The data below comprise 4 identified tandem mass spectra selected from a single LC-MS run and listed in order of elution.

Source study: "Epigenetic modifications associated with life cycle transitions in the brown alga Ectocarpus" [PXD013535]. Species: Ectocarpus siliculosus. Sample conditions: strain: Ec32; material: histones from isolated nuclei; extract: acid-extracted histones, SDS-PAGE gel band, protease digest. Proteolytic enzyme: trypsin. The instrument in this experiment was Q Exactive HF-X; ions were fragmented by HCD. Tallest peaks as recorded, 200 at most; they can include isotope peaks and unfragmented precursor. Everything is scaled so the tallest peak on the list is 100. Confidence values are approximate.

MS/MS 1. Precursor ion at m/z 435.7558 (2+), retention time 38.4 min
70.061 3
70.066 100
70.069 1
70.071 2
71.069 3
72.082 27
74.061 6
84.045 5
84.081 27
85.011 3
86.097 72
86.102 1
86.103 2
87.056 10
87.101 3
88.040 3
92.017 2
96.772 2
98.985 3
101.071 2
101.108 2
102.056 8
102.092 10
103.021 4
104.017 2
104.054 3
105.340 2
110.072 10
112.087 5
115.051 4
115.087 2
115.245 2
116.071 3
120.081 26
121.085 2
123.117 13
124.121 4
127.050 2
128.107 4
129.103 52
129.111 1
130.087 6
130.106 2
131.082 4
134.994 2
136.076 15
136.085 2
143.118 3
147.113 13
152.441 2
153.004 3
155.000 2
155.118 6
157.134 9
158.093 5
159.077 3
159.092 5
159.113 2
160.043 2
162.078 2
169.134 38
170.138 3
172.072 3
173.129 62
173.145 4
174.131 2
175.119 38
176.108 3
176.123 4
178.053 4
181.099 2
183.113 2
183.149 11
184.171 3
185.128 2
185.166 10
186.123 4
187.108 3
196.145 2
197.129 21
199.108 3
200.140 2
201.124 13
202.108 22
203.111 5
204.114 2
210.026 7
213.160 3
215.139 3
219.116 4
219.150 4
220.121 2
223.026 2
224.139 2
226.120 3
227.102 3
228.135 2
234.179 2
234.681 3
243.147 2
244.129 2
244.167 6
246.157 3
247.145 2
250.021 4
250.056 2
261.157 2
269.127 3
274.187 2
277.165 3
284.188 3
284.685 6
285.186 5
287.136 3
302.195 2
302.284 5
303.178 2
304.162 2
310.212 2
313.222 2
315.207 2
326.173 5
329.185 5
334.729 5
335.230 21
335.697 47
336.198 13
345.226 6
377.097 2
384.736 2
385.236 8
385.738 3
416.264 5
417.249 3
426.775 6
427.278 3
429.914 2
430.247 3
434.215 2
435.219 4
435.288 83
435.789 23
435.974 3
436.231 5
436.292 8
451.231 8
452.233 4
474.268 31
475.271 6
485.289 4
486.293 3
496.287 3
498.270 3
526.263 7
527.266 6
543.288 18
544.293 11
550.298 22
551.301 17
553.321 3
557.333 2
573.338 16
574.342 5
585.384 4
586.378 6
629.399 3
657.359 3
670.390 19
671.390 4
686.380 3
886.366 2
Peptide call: SIPVEVAR
Estimated confidence: 99%
Runners-up: n/a
Elemental formula: C38H67N11O12
Taxon: Ectocarpus siliculosus
Stretches of unproven order: S1-I2
Matched peaks: 175.12 y1 | 246.16 y2 | 345.23 y3 | 474.27 y4 | 573.34 y5 | 670.39 y6 | 335.70 y6++ | 201.12 b2 | 158.09 y1-NH3 | 183.11 b2-H2O | 173.13 a2 | 169.13 int(PV-CO) | 197.13 int(PV) | 310.21 int(IPV) | 326.17 int(PVE) | 70.07 immonium P | 72.08 immonium V | 84.05 immonium E-H2O | 86.10 immonium L/I | 102.06 immonium E | 112.09 immonium R-NH3 | 71.07 immonium P isotope | 170.14 int(PV-CO) isotope | 174.13 a2 isotope | 176.12 y1 isotope | 336.20 y6++ isotope | 475.27 y4 isotope | 574.34 y5 isotope | 671.39 y6 isotope

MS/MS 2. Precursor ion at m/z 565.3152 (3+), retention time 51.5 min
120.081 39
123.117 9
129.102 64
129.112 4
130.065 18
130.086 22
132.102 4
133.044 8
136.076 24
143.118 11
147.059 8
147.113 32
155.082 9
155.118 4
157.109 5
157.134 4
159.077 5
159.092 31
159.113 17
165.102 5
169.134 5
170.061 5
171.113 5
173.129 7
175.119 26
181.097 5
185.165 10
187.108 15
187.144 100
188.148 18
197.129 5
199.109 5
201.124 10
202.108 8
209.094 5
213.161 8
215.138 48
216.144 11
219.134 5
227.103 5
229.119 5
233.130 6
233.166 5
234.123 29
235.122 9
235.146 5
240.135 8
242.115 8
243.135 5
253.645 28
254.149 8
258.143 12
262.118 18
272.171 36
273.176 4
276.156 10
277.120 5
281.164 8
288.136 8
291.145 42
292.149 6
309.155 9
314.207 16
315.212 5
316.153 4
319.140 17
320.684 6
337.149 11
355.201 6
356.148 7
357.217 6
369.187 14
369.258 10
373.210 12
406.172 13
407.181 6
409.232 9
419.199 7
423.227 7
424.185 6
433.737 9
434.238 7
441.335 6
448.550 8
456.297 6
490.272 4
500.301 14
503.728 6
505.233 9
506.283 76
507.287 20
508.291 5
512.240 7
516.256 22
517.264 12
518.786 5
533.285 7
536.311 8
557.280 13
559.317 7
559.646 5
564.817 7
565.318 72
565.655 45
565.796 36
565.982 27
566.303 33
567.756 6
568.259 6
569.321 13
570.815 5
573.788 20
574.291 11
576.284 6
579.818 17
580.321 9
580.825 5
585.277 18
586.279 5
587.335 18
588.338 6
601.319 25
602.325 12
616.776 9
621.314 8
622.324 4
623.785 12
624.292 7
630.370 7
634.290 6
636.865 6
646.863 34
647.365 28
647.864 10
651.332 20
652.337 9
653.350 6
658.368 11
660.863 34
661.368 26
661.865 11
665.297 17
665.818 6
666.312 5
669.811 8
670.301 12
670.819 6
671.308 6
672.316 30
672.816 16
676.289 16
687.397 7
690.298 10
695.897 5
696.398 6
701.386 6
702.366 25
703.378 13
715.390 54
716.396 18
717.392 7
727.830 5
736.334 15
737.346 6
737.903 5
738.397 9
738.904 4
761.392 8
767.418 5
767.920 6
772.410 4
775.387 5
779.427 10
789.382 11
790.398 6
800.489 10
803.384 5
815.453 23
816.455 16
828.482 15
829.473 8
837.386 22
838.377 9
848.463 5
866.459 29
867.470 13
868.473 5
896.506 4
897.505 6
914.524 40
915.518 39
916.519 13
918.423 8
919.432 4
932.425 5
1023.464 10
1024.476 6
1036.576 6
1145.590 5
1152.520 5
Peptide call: RVLMSAGLSKDLFEK
Estimated confidence: 99%
Runners-up: n/a
Elemental formula: C75H128N20O22S
Taxon: Ectocarpus siliculosus
Stretches of unproven order: R1-L3
Matched peaks: 147.11 y1 | 276.16 y2 | 423.23 y3 | 536.31 y4 | 651.33 y5 | 779.43 y6 | 866.46 y7 | 433.74 y7++ | 490.27 y8++ | 1036.58 y9 | 518.79 y9++ | 369.26 b3 | 500.30 b4 | 587.34 b5 | 658.37 b6 | 715.39 b7 | 828.48 b8 | 579.82 b11++ | 129.10 y1-H2O | 130.09 y1-NH3 | 258.14 y2-H2O | 848.46 y7-H2O | 120.08 b2-NH3++ | 569.32 b5-H2O | 320.68 b6-H2O++ | 897.51 b9-H2O | 570.82 b11-H2O++ | 701.39 b13-NH3++ | 129.11 a1 | 687.40 a7 | 559.32 precursor-H2O+++ | 565.32 precursor+++ | 505.23 int(DLFE) | 434.24 y7++ isotope | 565.66 precursor+++ isotope | 580.32 b11++ isotope | 580.83 b11++ 2nd isotope | 588.34 b5 isotope | 652.34 y5 isotope | 716.40 b7 isotope | 867.47 y7 isotope | 868.47 y7 2nd isotope

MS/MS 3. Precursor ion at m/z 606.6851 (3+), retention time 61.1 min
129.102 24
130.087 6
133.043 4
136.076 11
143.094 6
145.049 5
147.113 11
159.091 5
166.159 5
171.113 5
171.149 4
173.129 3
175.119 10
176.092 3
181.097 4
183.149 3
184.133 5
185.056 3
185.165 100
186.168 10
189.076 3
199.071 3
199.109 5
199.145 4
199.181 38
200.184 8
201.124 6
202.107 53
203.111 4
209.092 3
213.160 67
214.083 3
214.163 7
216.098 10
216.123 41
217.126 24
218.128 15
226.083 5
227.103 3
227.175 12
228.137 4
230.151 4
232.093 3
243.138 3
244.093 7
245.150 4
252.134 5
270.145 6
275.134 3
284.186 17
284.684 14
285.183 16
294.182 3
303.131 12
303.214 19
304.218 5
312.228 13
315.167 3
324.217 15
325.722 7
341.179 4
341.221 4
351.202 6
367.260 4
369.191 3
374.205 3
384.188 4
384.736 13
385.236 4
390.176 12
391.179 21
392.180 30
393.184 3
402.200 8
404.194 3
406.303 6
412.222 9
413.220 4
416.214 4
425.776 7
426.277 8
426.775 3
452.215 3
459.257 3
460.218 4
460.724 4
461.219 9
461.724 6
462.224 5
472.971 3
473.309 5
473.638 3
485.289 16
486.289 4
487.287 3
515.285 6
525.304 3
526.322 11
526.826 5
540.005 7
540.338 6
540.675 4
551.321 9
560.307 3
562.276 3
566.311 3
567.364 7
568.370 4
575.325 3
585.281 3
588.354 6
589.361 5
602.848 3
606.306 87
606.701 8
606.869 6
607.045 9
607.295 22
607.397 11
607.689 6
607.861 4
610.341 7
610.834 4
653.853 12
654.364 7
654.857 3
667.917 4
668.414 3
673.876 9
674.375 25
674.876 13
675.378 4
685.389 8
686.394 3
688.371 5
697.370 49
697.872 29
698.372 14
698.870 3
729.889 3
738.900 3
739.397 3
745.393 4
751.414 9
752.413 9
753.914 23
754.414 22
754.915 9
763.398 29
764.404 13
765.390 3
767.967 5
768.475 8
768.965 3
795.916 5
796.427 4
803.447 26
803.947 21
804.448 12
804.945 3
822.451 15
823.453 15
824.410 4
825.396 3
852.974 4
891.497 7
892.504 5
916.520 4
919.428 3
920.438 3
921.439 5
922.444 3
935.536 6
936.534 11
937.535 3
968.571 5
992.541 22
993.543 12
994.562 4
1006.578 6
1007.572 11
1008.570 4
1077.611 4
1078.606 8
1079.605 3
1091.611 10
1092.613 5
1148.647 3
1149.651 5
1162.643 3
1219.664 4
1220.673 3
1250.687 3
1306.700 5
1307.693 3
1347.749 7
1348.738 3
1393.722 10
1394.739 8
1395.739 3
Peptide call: LVVISSGAVTKPDSLGFK
Estimated confidence: 99%
Runners-up: n/a
Elemental formula: C83H140N20O25
Taxon: Ectocarpus siliculosus
Stretches of unproven order: P12-D13, S14-L15
Matched peaks: 147.11 y1 | 294.18 y2 | 351.20 y3 | 551.32 y5 | 763.40 y7 | 891.50 y8 | 992.54 y9 | 1091.61 y10 | 1162.64 y11 | 1219.66 y12 | 610.34 y12++ | 1306.70 y13 | 653.85 y13++ | 1393.72 y14 | 697.37 y14++ | 753.91 y15++ | 803.45 y16++ | 852.97 y17++ | 213.16 b2 | 312.23 b3 | 129.10 y1-H2O | 130.09 y1-NH3 | 745.39 y7-H2O | 688.37 y14-H2O++ | 185.17 a2 | 214.08 int(SSG-H2O) | 216.10 int(SGA) | 232.09 int(SSG) | 303.13 int(SSGA) | 315.17 int(SGAV) | 186.17 a2 isotope | 214.16 b2 isotope | 697.87 y14++ isotope | 698.37 y14++ 2nd isotope | 698.87 y14++ 3rd isotope | 754.41 y15++ isotope | 754.92 y15++ 2nd isotope | 764.40 y7 isotope | 803.95 y16++ isotope | 804.45 y16++ 2nd isotope | 804.95 y16++ 3rd isotope | 892.50 y8 isotope | 993.54 y9 isotope | 1092.61 y10 isotope | 1220.67 y12 isotope | 1307.69 y13 isotope

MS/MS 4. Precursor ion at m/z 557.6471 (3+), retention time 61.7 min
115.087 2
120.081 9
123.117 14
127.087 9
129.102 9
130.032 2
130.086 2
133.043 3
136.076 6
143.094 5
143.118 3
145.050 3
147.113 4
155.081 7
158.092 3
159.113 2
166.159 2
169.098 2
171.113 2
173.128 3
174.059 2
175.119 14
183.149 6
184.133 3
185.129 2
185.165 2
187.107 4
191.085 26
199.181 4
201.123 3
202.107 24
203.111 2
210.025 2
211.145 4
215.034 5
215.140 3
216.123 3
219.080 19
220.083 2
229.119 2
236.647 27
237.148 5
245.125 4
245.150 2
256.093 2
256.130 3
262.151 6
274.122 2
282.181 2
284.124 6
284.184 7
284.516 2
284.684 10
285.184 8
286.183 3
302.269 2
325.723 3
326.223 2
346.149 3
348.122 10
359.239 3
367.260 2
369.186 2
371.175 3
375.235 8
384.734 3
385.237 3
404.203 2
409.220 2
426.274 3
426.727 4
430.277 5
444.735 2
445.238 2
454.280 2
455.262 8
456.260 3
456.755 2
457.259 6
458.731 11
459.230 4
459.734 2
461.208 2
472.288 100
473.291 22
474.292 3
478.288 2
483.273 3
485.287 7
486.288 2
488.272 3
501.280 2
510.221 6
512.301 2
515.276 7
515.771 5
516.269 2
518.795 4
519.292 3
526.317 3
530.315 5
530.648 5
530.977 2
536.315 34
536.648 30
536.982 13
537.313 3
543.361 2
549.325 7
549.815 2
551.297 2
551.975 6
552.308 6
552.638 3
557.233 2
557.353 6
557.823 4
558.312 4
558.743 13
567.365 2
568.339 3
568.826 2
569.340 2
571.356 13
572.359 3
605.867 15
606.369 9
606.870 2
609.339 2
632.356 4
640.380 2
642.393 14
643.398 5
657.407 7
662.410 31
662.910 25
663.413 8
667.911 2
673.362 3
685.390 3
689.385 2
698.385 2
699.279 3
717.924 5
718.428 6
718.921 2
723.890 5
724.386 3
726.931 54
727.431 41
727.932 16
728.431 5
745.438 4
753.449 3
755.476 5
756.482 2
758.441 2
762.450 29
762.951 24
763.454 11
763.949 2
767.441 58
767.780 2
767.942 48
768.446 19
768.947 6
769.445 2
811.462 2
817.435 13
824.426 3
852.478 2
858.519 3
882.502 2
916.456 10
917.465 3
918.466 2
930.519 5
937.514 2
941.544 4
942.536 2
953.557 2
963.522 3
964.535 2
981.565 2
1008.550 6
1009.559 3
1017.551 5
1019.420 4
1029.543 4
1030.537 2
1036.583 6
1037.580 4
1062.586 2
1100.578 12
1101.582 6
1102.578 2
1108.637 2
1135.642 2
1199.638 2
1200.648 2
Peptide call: M[+15.9949]AELLRGELAVPLSR
Estimated confidence: 99%
Runners-up: n/a
Elemental formula: C72H127N21O22S
Taxon: Ectocarpus siliculosus
Stretches of unproven order: G7-E8
Matched peaks: 175.12 y1 | 262.15 y2 | 375.24 y3 | 472.29 y4 | 236.65 y4++ | 571.36 y5 | 286.18 y5++ | 642.39 y6 | 755.48 y7 | 941.54 y9 | 549.33 y10++ | 605.87 y11++ | 662.41 y12++ | 726.93 y13++ | 762.45 y14++ | 219.08 b2 | 348.12 b3 | 461.21 b4 | 916.46 b8 | 458.73 b8++ | 1029.54 b9 | 515.28 b9++ | 1100.58 b10 | 1199.64 b11 | 158.09 y1-NH3 | 245.13 y2-NH3 | 454.28 y4-H2O | 455.26 y4-NH3 | 717.92 y13-H2O++ | 753.45 y14-H2O++ | 155.08 b2-CH4SO | 284.12 b3-CH4SO | 1036.58 b10-CH4SO | 1135.64 b11-CH4SO | 191.09 a2 | 536.32 precursor-CH4SO+++ | 551.98 precursor-NH3+++ | 143.12 int(AV-CO) | 171.11 int(AV) | 173.13 int(LS-CO) | 183.15 int(PL-CO) | 185.13 int(LA) | 201.12 int(LS) | 211.15 int(PL) | 456.26 int(LRGE) | 220.08 b2 isotope | 237.15 y4++ isotope | 459.23 b8++ isotope | 459.73 b8++ 2nd isotope | 473.29 y4 isotope | 474.29 y4 2nd isotope | 536.65 precursor-CH4SO+++ isotope | 536.98 precursor-CH4SO+++ 2nd isotope | 537.31 precursor-CH4SO+++ 3rd isotope | 552.31 precursor-NH3+++ isotope | 552.64 precursor-NH3+++ 2nd isotope | 572.36 y5 isotope | 606.37 y11++ isotope | 606.87 y11++ 2nd isotope | 643.40 y6 isotope | 662.91 y12++ isotope | 663.41 y12++ 2nd isotope | 718.43 y13-H2O++ isotope | 727.43 y13++ isotope | 727.93 y13++ 2nd isotope | 728.43 y13++ 3rd isotope | 756.48 y7 isotope | 762.95 y14++ isotope | 763.45 y14++ 2nd isotope | 763.95 y14++ 3rd isotope | 917.47 b8 isotope | 918.47 b8 2nd isotope | 1037.58 b10-CH4SO isotope | 1101.58 b10 isotope | 1102.58 b10 2nd isotope | 1200.65 b11 isotope